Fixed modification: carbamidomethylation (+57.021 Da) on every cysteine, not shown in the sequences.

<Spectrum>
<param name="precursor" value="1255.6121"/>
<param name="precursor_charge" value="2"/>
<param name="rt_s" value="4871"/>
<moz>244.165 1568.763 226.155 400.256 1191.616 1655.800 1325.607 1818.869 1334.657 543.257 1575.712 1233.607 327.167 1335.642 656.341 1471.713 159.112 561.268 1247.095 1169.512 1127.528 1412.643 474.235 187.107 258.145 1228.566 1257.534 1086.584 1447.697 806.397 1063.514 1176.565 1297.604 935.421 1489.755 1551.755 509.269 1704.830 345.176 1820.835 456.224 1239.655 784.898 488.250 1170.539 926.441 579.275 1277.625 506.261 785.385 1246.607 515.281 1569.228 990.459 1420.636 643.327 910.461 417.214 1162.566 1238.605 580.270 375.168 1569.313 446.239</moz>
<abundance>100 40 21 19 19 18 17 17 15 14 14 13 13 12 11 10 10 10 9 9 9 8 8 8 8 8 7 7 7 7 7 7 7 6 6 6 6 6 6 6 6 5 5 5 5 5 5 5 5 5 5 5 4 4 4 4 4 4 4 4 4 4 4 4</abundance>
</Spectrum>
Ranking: {"SVASFSIYSPHTGIQEYQDGVPK": 0.99}
Modified residues: none
Explained intensity: 61%
Bonds covered: 16 of 22
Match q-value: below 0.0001
Protein match: Carboxypeptidase Q (CPQ, Q9Y646)
Location: 206-228
Taxon: Homo sapiens
Neutral mass: 2509.210 Da
Explained peaks:
mz,ion
244.17,y(2)
400.26,y(4)
515.28,y(5)
806.40,y(7)
1063.51,y(9)
1233.61,y(11)
1471.71,y(13)
1568.76,y(14)
784.90,y(14)^2
1655.80,y(15)
1818.87,y(16)
1162.57,y(21)^2
187.11,b(2)
258.15,b(3)
345.18,b(4)
579.28,b(6)
1176.57,b(11)
1277.63,b(12)
1334.66,b(13)
1447.70,b(14)
1704.83,b(16)
226.16,y(2)-H2O
1551.76,y(14)-NH3
327.17,b(4)-H2O
474.24,b(5)-H2O
561.27,b(6)-H2O
159.11,a(2)
1246.61,prec-H2O^2
1247.10,prec-NH3^2

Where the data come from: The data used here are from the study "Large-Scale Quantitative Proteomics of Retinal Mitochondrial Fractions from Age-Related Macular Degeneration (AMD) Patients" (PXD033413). The sample was prepared from Homo sapiens. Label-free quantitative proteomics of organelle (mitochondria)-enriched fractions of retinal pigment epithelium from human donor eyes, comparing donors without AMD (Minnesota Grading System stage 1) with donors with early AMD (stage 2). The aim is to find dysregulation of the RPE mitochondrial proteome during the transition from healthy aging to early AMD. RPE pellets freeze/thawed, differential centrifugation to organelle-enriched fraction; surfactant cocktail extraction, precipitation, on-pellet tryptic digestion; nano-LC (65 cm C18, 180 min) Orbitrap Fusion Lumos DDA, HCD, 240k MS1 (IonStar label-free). Sample conditions: material: retinal pigment epithelium, organelle-enriched fraction; clinical group: early AMD (Minnesota Grading System stage 2). The digesting enzyme was trypsin. Tandem mass spectra were obtained on Orbitrap Fusion Lumos.